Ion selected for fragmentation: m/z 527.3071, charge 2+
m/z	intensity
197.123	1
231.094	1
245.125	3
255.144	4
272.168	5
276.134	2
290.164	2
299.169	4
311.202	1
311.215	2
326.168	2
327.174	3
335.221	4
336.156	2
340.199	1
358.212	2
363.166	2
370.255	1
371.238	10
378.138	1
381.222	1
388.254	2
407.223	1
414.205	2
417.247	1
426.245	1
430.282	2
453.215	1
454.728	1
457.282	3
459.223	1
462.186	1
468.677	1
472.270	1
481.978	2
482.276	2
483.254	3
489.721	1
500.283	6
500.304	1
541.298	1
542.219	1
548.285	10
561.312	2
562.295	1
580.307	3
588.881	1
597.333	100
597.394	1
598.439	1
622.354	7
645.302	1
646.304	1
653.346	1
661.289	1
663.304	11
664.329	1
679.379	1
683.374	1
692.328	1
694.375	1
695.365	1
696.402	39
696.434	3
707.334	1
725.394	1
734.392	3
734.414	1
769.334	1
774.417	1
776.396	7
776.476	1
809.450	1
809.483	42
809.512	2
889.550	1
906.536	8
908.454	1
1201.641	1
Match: FPIVPEVPR (confidence 99%)
Elemental formula: C51H80N12O12
Error: -2.1 ppm
Explained intensity: 67%
Bond coverage: 7 of 8
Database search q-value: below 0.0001
Peak labels:
245.125 b2
255.144 y2-NH3
272.168 y2
290.164 y5-H2O++
299.169 y5++
326.168 VPE internal
340.199 b3-H2O
358.212 b3
371.238 y3
457.282 b4
482.276 y4-H2O
483.254 y4-NH3
500.283 y4
580.307 y5-NH3
597.333 y5
679.379 y6-NH3
683.374 b6
696.402 y6
809.483 y7
906.536 y8

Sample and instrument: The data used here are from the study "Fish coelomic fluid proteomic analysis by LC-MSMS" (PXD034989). The protease used was trypsin. Note that the instrument was timsTOF Pro.